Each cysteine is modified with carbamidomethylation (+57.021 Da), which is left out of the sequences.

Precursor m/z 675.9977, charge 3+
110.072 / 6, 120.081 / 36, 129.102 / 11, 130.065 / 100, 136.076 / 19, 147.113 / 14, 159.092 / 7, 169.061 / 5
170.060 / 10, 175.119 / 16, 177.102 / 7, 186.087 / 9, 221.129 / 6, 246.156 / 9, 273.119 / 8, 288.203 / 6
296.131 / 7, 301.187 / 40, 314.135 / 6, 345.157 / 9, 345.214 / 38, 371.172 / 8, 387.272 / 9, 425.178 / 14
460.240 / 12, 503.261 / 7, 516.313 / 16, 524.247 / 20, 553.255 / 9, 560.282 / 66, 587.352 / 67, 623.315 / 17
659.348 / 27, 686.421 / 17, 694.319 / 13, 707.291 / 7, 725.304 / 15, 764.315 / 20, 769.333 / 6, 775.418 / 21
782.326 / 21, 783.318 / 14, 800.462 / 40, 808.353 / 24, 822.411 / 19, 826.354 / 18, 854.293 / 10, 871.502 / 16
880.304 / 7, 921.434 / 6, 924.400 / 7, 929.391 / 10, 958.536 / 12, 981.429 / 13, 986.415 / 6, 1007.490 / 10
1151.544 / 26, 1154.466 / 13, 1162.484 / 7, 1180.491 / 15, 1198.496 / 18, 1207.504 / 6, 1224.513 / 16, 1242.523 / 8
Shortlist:
1) ASHEVVADDGSSANVAEVIR - 0.99
Modified residues: none
Molecular formula: C83H136N26O33
Calculated mass: 2024.9763 Da
Precursor error: -2.5 ppm
Intensity explained: 26%
Backbone bonds with an ion: 14 of 19
Protein: TRAF3-interacting protein 1 C-terminal domain-containing protein (Tb10.70.7880, Q38CJ3)
Taxon: Trypanosoma brucei
Observed mass: 2024.971 Da
Fragment ions:
  110.072 H immonium
  175.119 y1
  273.119 internal-SAN
  288.203 y2
  387.272 y3
  425.178 b4
  516.313 y4
  524.247 b5
  587.352 y5
  623.315 b6
  686.421 y6
  800.462 y7
  871.502 y8
  924.400 b9
  958.536 y9
  981.429 b10

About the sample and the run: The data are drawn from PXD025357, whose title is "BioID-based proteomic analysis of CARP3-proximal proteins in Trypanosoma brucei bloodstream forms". Derived from Trypanosoma brucei. Conditions of this sample: material: cells; time: bloodstream form. The proteins had been digested by trypsin. Mass spectrometer: Q Exactive. The software merged each recognised isotope cluster into one peak at charge 1.